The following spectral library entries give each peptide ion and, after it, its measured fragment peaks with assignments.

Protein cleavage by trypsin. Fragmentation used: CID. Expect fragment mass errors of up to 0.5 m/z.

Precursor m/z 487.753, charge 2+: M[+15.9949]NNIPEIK
147.1 59 y(1)
227.1 235
228.2 43
242.2 108 y(2)-H2O
243.2 48
244.1 49 b(2)-H2O
245.1 72 b(2)-NH3
260.2 879 y(2)
261.2 139
262.1 397 b(2)
263.2 67
340.2 286
341.2 64
352.2 69
358.3 98 b(3)-H2O
359.2 133 b(3)-NH3
371.3 47 y(3)-H2O
376.2 443 b(3)
377.2 87 b(3) isotope
389.3 84 y(3)
397.2 56
425.0 141
426.2 86
433.4 70
438.6 51
443.3 96
444.3 156
446.5 47
447.3 88
447.9 43
450.3 104
451.5 58
452.4 47
454.4 55
455.9 688
456.9 51
459.2 57
460.4 44
461.3 384
462.4 64
464.8 45
468.4 114 y(4)-H2O
469.4 317 y(4)-NH3
470.4 379
471.4 167
472.3 140
476.2 43
478.1 131
479.3 999
574.1 86
582.7 45
599.5 314 y(5)
600.6 61 y(5) isotope
630.6 214
631.5 65
713.5 357 y(6)
714.5 112 y(6) isotope
715.4 293 b(6)
716.6 51 b(6) isotope
811.6 108
827.6 52 y(7)
828.5 152 b(7)
829.5 45 b(7) isotope
838.6 83
Confidence: very strong, 99%